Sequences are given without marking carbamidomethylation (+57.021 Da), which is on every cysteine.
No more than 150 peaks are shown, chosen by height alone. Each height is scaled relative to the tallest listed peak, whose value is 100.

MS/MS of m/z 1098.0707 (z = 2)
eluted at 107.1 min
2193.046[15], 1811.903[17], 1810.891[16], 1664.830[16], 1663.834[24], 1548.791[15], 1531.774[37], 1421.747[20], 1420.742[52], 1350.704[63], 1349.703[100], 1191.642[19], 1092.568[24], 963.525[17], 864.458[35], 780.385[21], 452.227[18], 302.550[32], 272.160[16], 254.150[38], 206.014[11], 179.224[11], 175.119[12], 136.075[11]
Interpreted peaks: 136.075 = immonium Y, 175.119 = y1, 254.150 = b3-H2O, 272.160 = b3, 452.227 = y3, 864.458 = y7, 963.525 = y8, 1092.568 = y9, 1191.642 = y10, 1349.703 = y12, 1350.704 = y12+i, 1420.742 = y13, 1421.747 = y13+i, 1531.774 = b15, 1548.791 = y14, 1663.834 = y15, 1664.830 = y15+i, 1810.891 = y16, 1811.903 = y16+i
Likeliest peptide: LASLFDQAGTVEVAEVIYNR (near certain)
PTMs: none
Chemical formula: C98H155N25O32
Theoretical neutral mass: 2194.1270 Da
Error: -0.1 ppm
Intensity explained: 86%
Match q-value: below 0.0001
Species: Cajanus cajan
Measured neutral mass: 2194.127 Da
Order not fixed by the main ion series: L1-S3, G9-T10, A14-E15, V16-I17, Y18-N19

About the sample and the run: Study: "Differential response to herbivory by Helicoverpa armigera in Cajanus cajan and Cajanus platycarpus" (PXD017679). Taxonomy: Cajanus cajan. Leaf protein extraction, FASP digestion with trypsin, C18 stage-tip cleanup, LC-MS/MS on Q Exactive HF. Recorded for this sample: material: leaf. Digestion protease: trypsin. Data were collected on Q Exactive HF.